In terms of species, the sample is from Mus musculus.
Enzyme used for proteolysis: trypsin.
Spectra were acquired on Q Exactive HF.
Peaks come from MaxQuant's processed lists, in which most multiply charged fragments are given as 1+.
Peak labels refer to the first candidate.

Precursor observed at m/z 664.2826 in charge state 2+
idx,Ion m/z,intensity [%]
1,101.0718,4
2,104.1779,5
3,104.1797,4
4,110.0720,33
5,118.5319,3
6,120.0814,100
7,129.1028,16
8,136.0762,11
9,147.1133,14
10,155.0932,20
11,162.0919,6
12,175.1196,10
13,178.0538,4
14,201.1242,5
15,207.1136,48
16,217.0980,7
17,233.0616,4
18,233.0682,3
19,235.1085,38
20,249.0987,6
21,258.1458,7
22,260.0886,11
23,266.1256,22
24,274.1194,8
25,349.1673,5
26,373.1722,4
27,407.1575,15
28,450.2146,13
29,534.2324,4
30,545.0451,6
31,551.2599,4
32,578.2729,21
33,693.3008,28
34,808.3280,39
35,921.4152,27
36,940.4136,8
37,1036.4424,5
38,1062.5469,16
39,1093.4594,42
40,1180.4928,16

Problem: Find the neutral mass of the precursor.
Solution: First m/z − 1.00728, then × 2: 1326.551 Da.

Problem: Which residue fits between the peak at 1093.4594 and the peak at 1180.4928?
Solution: A residue mass of 87.0320, that of serine (S), matches the observed gap of 87.0334.

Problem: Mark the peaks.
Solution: imm. F = 120.0814, a2 = 207.1136, y9 = 1093.4594, y6 = 808.3280, b2 = 235.1085, y5 = 693.3008, y7 = 921.4152, y4 = 578.2729, y10 = 1180.4928, b4 = 407.1575, y3 = 450.2146, int. SGD = 260.0886, y1 = 175.1196, b3-H2O = 274.1194, b2-H2O = 217.0980, y8 = 1036.4424, y2 = 349.1673, imm. Q = 101.0718, int. SGDL = 373.1722

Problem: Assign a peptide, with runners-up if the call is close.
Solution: {"FSGDLDDQTC[+71.0371]R": "high, 90%"}

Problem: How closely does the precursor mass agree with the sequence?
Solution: That is an error of -0.3 ppm, since the calculated m/z is 664.2828.

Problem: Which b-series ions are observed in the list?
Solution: b2 and b4.

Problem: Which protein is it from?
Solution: Lupus La protein homolog (Ssb, P32067), residues 235 to 245.

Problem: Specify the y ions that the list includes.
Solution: y1, y2, y3, y4, y5, y6, y7, y8, y9 and y10.